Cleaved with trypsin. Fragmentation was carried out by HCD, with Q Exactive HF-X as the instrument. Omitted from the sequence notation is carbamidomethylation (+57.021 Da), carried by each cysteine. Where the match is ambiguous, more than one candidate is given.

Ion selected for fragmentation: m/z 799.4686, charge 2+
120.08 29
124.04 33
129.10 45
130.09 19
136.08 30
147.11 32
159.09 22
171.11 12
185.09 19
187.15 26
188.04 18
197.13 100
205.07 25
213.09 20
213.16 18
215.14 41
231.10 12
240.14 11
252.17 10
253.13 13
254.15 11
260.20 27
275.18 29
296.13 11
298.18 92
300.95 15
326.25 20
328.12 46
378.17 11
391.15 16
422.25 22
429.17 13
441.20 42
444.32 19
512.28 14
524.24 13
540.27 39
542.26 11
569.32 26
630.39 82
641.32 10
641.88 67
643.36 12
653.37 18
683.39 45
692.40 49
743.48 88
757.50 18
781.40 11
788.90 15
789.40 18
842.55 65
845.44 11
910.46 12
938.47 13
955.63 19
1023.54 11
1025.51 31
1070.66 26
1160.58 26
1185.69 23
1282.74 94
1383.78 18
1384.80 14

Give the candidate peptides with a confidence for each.
LTTPDDLVIGEAILK (prob. 99%)

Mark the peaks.
129.10 = y1-18, 130.09 = y1-17, 147.11 = y1, 171.11 = int(IG), 185.09 = int(PD-28), 187.15 = a2, 197.13 = b2-18, 213.09 = int(PD), 213.16 = int(LV), 215.14 = b2, 260.20 = y2, 298.18 = b3-18, 326.25 = int(LVI), 328.12 = int(PDD), 429.17 = int(TPDD), 441.20 = int(PDDL), 444.32 = y4, 540.27 = int(PDDLV), 630.39 = y6, 641.88 = y12(2+), 683.39 = y13-18(2+), 692.40 = y13(2+), 743.48 = y7, 842.55 = y8, 955.63 = y9, 1070.66 = y10, 1185.69 = y11, 1282.74 = y12

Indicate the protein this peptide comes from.
2-C-methyl-D-erythritol 4-phosphate cytidylyltransferase (ispD, A0AAW9K708, Carnobacterium maltaromaticum), residues 212 to 226.